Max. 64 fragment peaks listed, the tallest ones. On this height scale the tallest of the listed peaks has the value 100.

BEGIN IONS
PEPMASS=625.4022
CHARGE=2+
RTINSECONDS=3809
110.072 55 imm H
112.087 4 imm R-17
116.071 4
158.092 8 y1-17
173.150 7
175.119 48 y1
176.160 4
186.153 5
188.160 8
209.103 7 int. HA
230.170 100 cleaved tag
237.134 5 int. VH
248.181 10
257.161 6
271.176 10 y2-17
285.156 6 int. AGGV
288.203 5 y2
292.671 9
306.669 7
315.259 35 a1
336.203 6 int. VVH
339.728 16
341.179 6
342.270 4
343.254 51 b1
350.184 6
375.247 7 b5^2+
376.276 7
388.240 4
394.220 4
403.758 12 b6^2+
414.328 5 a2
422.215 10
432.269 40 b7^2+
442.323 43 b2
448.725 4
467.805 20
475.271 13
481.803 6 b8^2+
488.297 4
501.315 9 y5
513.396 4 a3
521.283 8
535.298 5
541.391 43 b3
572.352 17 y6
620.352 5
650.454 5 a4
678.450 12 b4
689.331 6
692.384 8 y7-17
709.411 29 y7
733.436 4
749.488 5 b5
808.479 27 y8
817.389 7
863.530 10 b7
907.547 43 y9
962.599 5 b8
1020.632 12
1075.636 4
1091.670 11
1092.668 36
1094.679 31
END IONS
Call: [+229.1629]-IVVHAGGVIR
Posterior probability: 99%
Protein: Titin (Ttn, A2ASS6); Position in protein: 18323-18332; Protein's organism: Mus musculus

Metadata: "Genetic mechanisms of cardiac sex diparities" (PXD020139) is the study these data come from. Sampled organism(s): Mus musculus. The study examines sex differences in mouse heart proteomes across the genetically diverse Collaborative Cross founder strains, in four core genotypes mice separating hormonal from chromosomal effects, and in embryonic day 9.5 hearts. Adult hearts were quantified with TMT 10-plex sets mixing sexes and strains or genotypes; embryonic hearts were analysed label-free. Recorded for this sample: material: heart; mixed conditions: sexes and strains or genotypes in one TMT set; fraction: 3. Protein cleavage by trypsin. Instrument: Q Exactive HF (fragmentation by HCD).